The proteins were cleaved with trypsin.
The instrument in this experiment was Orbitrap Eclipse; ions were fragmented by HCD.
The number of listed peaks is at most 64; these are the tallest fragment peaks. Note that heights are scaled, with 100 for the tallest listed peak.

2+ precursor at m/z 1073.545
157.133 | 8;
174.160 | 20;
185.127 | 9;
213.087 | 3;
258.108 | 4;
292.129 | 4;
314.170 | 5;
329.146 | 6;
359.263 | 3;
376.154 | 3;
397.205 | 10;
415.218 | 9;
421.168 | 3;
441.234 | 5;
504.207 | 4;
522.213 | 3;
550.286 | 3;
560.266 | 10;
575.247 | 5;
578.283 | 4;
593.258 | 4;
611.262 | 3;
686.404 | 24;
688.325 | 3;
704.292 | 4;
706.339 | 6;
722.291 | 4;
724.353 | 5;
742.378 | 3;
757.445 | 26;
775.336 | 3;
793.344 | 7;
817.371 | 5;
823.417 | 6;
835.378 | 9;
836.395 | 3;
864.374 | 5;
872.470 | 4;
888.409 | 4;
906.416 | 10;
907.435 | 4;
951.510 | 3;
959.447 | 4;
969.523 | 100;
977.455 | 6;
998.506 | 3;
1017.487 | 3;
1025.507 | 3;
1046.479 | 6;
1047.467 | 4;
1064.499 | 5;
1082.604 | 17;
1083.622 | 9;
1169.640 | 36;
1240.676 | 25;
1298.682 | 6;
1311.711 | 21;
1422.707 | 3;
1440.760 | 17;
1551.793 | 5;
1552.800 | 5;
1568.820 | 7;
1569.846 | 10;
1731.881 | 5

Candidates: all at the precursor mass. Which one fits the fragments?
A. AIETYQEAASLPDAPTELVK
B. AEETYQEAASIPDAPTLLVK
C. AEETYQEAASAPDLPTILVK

Candidate A. Number of matched b and y ions: 21 for A, 2 for B and 2 for C.

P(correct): 99%
Annotated peaks:
a2: 157.133
b2: 185.127
int(PD): 213.087
int(QE): 258.108
int(YQ): 292.129
b3: 314.170
int(QEA): 329.146
y3: 359.263
b4-H2O: 397.205
b4: 415.218
int(YQE): 421.168
int(PTEL): 441.234
a5: 550.286
b5-H2O: 560.266
b5: 578.283
int(PDAPTE): 611.262
y6: 686.404
b6-H2O: 688.325
b6: 706.339
y7: 757.445
b7-H2O: 817.371
b7: 835.378
y8: 872.470
b8-H2O: 888.409
b8: 906.416
y9-H2O: 951.510
b9-H2O: 959.447
y9: 969.523
b9: 977.455
b10-H2O: 1046.479
b10-NH3: 1047.467
b10: 1064.499
y10: 1082.604
y11: 1169.640
y12: 1240.676
y13: 1311.711
y14: 1440.760
y15-NH3: 1551.793
y15-NH3 13C: 1552.800
y15: 1568.820
y16: 1731.881